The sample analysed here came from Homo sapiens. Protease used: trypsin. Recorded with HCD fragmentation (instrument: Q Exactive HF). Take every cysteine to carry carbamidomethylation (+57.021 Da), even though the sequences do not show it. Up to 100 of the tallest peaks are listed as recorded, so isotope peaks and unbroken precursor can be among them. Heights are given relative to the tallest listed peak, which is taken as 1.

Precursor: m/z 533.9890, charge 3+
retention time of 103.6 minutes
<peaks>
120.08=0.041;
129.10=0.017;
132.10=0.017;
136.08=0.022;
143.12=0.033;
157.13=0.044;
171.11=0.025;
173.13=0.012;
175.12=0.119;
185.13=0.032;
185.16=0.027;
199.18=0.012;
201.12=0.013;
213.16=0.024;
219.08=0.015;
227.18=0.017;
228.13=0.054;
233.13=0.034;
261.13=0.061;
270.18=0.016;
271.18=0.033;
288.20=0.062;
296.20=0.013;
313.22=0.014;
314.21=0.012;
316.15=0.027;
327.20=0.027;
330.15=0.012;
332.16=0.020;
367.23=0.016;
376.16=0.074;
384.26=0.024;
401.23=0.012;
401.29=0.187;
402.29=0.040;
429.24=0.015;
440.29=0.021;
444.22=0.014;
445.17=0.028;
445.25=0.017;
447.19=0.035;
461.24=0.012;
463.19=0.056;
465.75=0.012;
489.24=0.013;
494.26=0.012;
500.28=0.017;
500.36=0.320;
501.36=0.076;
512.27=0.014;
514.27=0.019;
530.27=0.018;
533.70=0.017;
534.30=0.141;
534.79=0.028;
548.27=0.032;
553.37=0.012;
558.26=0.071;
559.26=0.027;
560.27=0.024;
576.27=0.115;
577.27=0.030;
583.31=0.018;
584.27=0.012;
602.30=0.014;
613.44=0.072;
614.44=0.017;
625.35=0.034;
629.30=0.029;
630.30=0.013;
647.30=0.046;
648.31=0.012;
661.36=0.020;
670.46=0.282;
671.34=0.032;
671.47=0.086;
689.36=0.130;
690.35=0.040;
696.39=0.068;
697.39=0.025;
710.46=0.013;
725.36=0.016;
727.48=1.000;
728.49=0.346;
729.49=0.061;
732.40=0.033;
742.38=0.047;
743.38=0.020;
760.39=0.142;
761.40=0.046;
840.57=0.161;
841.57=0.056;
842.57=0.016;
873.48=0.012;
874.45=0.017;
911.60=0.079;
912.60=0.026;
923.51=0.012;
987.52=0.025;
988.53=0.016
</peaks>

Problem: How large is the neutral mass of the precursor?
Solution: Mass (neutral) 1598.945 Da, computed as (m/z − 1.00728) × 3.

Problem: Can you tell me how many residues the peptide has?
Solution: Residue count: 15.

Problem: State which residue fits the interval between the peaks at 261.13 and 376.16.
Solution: It works out to 115.03, which fits aspartate (D) (residue mass 115.03).

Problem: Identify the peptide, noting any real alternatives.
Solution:
  M[Oxidation]LDSLLALGGLVLLR | 0.99

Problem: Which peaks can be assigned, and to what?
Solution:
143.12 → internal-LG-CO
157.13 → internal-LA-CO
171.11 → internal-LG
173.13 → internal-SL-CO
175.12 → y1
185.13 → internal-LA
185.16 → internal-LV-CO
199.18 → internal-LL-CO
201.12 → internal-SL
213.16 → internal-LV
227.18 → internal-LL
228.13 → internal-LGG
233.13 → a2
261.13 → b2
270.18 → internal-GLV
271.18 → y2-NH3
288.20 → y2
296.20 → internal-SLL-H2O
314.21 → internal-SLL
316.15 → internal-LDS
327.20 → internal-GGLV
376.16 → b3
384.26 → y3-NH3
401.29 → y3
402.29 → y3+i
429.24 → internal-LDSL
445.17 → b4-H2O
463.19 → b4
500.36 → y4
501.36 → y4+i
548.27 → a5
558.26 → b5-H2O
559.26 → b5-H2O+i
576.27 → b5
577.27 → b5+i
613.44 → y5
625.35 → b6-CH4SO
661.36 → a6
670.46 → y6
671.34 → b6-H2O
671.47 → y6+i
689.36 → b6
690.35 → b6+i
696.39 → b7-CH4SO
710.46 → y7-NH3
727.48 → y7
728.49 → y7+i
729.49 → y7+2i
732.40 → a7
742.38 → b7-H2O
743.38 → b7-H2O+i
760.39 → b7
761.40 → b7+i
840.57 → y8
841.57 → y8+i
842.57 → y8+2i
873.48 → b8
911.60 → y9
912.60 → y9+i
923.51 → b10-CH4SO
987.52 → b10
988.53 → b10+i

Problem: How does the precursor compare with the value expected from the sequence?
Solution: The m/z calculates to 533.9883, so the error is +1.4 ppm.

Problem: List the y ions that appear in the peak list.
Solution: y1, y2, y3, y4, y5, y6, y7, y8 and y9.

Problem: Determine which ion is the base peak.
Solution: The peak at m/z 727.48 is the ion y7, which here means the last 7 residues (GGLVLLR), charge 1+.